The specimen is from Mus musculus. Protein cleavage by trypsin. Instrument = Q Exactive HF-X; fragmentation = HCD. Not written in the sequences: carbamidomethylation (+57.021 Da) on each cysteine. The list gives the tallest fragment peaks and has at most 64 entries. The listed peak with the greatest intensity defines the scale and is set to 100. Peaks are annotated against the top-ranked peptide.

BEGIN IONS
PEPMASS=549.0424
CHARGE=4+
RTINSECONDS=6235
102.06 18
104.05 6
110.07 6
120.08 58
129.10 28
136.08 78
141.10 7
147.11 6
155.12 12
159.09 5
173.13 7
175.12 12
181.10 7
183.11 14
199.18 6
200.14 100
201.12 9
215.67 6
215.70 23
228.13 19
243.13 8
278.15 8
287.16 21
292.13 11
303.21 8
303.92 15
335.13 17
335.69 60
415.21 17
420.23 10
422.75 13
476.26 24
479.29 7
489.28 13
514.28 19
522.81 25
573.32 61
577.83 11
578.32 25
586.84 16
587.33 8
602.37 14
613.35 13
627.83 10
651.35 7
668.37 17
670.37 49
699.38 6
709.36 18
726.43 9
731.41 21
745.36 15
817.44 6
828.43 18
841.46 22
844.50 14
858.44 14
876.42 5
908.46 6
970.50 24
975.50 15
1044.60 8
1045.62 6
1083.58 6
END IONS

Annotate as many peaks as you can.
175.12 = y1 | 303.21 = y2 | 489.28 = y4 | 602.37 = y5 | 731.41 = y6 | 844.50 = y7 | 422.75 = y7++ | 479.29 = y8++ | 1044.60 = y9 | 522.81 = y9++ | 586.84 = y10++ | 668.37 = y11++ | 745.36 = b6 | 858.44 = b7 | 577.83 = y10-H2O++ | 578.32 = y10-NH3++ | 102.06 = immonium E | 104.05 = immonium M | 136.08 = immonium Y

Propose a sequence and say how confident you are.
MKQVEELYQSLLELGEKR
Est. probability: 90%
Probably co-isolated: VKWGDIEFPPPFGR, 3+, precursor 548.96. Ions: 476.26 = y4 | 573.32 = y5 | 670.37 = y6 | 817.44 = y7 | 828.43 = b7 | 975.50 = b8